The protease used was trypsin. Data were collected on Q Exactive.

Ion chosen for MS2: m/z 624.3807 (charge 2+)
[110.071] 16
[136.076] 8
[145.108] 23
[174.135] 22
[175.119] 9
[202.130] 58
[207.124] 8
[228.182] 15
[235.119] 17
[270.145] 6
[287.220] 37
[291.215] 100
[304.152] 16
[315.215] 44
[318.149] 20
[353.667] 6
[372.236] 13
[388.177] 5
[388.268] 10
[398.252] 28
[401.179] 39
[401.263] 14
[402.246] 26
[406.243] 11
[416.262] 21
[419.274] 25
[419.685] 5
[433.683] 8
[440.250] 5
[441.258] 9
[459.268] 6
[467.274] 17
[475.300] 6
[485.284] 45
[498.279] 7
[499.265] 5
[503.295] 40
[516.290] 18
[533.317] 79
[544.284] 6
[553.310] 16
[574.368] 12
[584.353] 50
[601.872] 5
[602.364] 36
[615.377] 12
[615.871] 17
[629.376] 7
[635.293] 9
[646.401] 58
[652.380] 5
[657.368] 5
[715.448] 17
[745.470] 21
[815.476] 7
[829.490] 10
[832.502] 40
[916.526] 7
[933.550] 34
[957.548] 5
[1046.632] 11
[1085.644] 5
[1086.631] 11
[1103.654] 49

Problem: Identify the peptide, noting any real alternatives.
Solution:
* (itraq4)-GLTSVINQK(itraq4) (confidence 0.99)

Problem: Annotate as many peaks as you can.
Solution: tag ion at 145.108 | a1 at 174.135 | b1 at 202.130 | a2 at 287.220 | y1 at 291.215 | b2 at 315.215 | a3 at 388.268 | b3-H2O at 398.252 | y2-H2O at 401.263 | y2-NH3 at 402.246 | b3 at 416.262 | y2 at 419.274 | y7(2+) at 467.274 | a4 at 475.300 | b4-H2O at 485.284 | b4 at 503.295 | y3-NH3 at 516.290 | y3 at 533.317 | a5 at 574.368 | b5-H2O at 584.353 | b5 at 602.364 | p-H2O(2+) at 615.377 | p-NH3(2+) at 615.871 | y4-NH3 at 629.376 | y4 at 646.401 | b6 at 715.448 | y5 at 745.470 | y6-NH3 at 815.476 | b7 at 829.490 | y6 at 832.502 | y7-NH3 at 916.526 | y7 at 933.550 | b8 at 957.548 | y8 at 1046.632

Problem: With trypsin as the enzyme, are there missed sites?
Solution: Count: 0.

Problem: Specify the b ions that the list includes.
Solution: b1, b2, b3, b4, b5, b6, b7 and b8.

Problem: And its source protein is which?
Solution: L-lactate dehydrogenase B chain (Ldhb, P16125), residues 300 to 308.